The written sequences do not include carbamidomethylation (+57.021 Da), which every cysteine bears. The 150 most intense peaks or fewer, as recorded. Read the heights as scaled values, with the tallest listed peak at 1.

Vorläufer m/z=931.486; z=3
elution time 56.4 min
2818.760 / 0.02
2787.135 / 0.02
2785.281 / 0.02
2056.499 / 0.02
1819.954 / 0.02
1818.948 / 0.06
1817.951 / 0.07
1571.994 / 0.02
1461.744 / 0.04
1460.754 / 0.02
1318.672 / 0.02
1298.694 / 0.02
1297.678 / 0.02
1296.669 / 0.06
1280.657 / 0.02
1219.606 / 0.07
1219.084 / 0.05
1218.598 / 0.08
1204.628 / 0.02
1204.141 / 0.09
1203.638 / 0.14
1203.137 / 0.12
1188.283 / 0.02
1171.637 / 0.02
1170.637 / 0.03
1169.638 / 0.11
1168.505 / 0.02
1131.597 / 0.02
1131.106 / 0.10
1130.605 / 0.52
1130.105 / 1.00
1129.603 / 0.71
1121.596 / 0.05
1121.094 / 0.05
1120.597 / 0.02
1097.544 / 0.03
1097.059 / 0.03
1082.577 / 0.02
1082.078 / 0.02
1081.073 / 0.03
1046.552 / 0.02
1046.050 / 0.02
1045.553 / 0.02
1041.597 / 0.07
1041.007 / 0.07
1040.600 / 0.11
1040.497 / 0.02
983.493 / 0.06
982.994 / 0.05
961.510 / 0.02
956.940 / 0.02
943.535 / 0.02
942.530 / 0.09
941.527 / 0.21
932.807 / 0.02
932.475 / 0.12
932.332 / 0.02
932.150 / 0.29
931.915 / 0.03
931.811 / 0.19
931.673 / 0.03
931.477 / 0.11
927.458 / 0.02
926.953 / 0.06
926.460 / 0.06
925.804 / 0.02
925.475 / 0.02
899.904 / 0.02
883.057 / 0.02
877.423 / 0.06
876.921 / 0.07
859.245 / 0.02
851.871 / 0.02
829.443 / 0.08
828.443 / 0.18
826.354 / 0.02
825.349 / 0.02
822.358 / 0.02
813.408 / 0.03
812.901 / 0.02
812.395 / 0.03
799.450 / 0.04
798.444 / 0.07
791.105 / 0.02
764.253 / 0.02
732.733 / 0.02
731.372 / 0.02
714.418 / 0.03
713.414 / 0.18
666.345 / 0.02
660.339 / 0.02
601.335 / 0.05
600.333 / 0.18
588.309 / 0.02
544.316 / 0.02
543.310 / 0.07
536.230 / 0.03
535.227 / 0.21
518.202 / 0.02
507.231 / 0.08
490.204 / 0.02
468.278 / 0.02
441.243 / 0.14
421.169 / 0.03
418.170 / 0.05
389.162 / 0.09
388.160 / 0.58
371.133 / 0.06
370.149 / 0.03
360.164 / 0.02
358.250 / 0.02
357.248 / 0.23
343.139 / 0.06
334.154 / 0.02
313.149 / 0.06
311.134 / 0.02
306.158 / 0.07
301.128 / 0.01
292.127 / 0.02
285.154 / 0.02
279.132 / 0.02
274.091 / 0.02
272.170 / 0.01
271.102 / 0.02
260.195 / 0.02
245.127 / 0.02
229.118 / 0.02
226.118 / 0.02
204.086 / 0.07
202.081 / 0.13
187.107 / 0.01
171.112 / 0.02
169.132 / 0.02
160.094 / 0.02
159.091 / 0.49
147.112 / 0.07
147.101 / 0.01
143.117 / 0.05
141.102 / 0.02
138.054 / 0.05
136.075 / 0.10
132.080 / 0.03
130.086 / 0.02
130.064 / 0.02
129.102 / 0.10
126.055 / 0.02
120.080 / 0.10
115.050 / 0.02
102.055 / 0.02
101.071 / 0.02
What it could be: {"SNWFPAGSKPFIYQEVIDLGGEPIK": "90%"}
Formula: C132H194N30O37; Measured neutral mass: 2791.436 Da; Stretches of unproven order: S1-N2, G7-K9, P10-I12, Y13-Q14, G21-E22
Interpreted peaks:
* 1130.105 = y21(2+) iso1
* 1129.603 = y21(2+)
* 388.160 = b3
* 1130.605 = y21(2+) iso2
* 159.091 = imm W
* 932.150 = parent(3+) iso2
* 357.248 = y3
* 941.527 = y9
* 535.227 = b4
* 931.811 = parent(3+) iso1
* 600.333 = y6
* 828.443 = y8
* 713.414 = y7
* 1203.638 = y22(2+) iso1
* 441.243 = internal PAGSK
* 202.081 = b2
* 1203.137 = y22(2+)
* 1040.600 = y10
* 931.477 = parent(3+)
* 1169.638 = y11
* 136.075 = imm Y
* 129.102 = y1-18
* 120.080 = imm F
* 1131.106 = y21(2+) iso3
* 389.162 = b3 iso1
* 942.530 = y9 iso1
* 1204.141 = y22(2+) iso2
* 507.231 = a4
* 829.443 = y8 iso1
* 1218.598 = b22(2+)
* 543.310 = y5
* 1817.951 = y16
* 306.158 = internal WF-28
* 876.921 = b15(2+)
* 147.112 = y1
* 1041.597 = y10 iso1
* 371.133 = b3-17
* 926.460 = b16(2+)
* 313.149 = internal PAGS
* 926.953 = b16(2+) iso1
* 877.423 = b15(2+) iso1
* 1818.948 = y16 iso1
* 983.493 = b17(2+) iso1
* 143.117 = internal LG-28
* 1121.596 = y21-17(2+) iso1
* 1121.094 = y21-17(2+)
* 601.335 = y6 iso1
* 982.994 = b17(2+)
* 1097.059 = b19(2+)
* 536.230 = b4 iso1
* 1170.637 = y11 iso1
* 714.418 = y7 iso1
* 812.395 = b14(2+)
* 421.169 = internal YQE
* 1081.073 = y20(2+)
* 370.149 = b3-18
* 813.408 = b14(2+) iso2
* 292.127 = internal YQ
* 358.250 = y3 iso1
* 160.094 = imm W iso1
* 1460.754 = y13
* 518.202 = b4-17
* 1046.050 = y19(2+) iso1
* 115.050 = internal GG
* 360.164 = a3
* 468.278 = y4-18
* 334.154 = internal WF
* 925.475 = parent-18(3+)
* 927.458 = b16(2+) iso2
* 245.127 = internal FP
* 1046.552 = y19(2+) iso2
* 226.118 = internal PAG
* 102.055 = imm E
* 1819.954 = y16 iso2
* 1120.597 = y21-18(2+)
* 544.316 = y5 iso1
* 1171.637 = y11 iso2
* 101.071 = imm Q
* 812.901 = b14(2+) iso1
* 925.804 = parent-18(3+) iso1
* 1040.497 = b18(2+)
* 171.112 = internal LG
* 1045.553 = y19(2+)
* 943.535 = y9 iso2
* 260.195 = y2
* 1280.657 = y12-17
* 229.118 = internal EV
* 130.086 = y1-17
* 301.128 = internal NW

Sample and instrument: organism=Homo sapiens. Sample conditions: material: urine. Precursors were fragmented using HCD.